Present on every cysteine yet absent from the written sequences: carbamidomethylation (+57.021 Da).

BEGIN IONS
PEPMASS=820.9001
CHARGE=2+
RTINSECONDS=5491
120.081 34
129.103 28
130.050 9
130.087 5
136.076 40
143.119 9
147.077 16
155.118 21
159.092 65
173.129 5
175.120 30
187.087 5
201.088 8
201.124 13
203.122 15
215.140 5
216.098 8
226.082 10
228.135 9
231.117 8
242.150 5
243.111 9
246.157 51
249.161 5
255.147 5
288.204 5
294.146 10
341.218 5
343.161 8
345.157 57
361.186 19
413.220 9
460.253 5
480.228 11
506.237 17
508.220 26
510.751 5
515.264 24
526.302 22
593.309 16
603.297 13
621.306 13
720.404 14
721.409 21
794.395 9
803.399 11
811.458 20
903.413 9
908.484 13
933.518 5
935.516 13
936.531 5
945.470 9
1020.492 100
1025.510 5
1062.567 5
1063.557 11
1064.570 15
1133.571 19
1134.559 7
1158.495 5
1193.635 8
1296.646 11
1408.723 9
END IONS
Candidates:
1. TGWYLPEAAHPYHV, 85%
2. something else, 15%
Modified residues: none
Chemical formula: C79H105N19O20
Monoisotopic mass: 1639.7783 Da
Error: +4.5 ppm
Matched intensity: 43%
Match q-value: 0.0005
Neutral mass: 1639.786 Da
Order not fixed by the main ion series: T1-W3, P6-E7, A8-H10, P11-Y12, H13-V14
Matched peaks: 1020.492 -> y9; 159.092 -> Imm-W; 345.157 -> b3; 136.076 -> Imm-Y; 508.220 -> b4; 515.264 -> y4; 1133.571 -> y10; 506.237 -> internal PEAAH; 593.309 -> a5; 621.306 -> b5; 603.297 -> b5-H2O; 1296.646 -> y11; 480.228 -> a4; 794.395 -> y7; 510.751 -> y9 2+; 255.147 -> y2

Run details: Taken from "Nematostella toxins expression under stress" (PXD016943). Biological source: Nematostella vectensis. The sample: material: whole polyps (3 females pooled); strain: North Carolina population; treatment: control (20 °C, normal conditions). Proteins were digested with trypsin. Data were collected with HCD fragmentation on Q Exactive.